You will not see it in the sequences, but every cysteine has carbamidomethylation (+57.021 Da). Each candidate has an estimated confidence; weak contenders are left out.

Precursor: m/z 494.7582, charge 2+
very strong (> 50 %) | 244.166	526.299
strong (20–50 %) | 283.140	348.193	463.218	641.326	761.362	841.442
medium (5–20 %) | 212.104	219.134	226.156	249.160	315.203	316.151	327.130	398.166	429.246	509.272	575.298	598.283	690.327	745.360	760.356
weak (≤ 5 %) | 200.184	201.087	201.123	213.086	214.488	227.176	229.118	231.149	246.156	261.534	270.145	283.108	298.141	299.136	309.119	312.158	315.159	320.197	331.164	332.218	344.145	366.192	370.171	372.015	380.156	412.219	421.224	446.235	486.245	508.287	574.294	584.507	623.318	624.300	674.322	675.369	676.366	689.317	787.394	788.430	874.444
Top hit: FK[Lactyl]DPNAPK (leaning, 75%)
Neutral mass: 987.502 Da
Marked peaks: 244.166 (y(2)); 315.203 (y(3)); 429.246 (y(4)); 526.299 (y(5)); 641.326 (y(6)); 841.442 (y(7)); 421.224 (y(7)^2); 348.193 (b(2)); 463.218 (b(3)); 674.322 (b(5)); 745.360 (b(6)); 226.156 (y(2)-H2O); 412.219 (y(4)-NH3); 509.272 (y(5)-NH3); 623.318 (y(6)-H2O); 624.300 (y(6)-NH3); 312.158 (y(6)-H2O^2); 331.164 (b(2)-NH3); 320.197 (a(2)); 486.245 (precursor-NH3^2); 212.104 (internal PN); 213.086 (internal DP); 283.140 (internal PNA); 316.151 (internal K[Lactyl]D); 327.130 (internal DPN); 398.166 (internal DPNA)

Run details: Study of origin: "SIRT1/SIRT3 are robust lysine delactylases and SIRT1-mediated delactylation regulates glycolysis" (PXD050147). Sample source (organism): Homo sapiens. Sample conditions: strain: HepG2; material: cells; health: hepatoblastoma; genotype: SIRT1 knockout; extract: lysine lactylation peptide enrichment (pan anti-Kla). Peptides were generated by digestion with trypsin. Fragmentation was carried out by HCD, with Q Exactive HF as the instrument.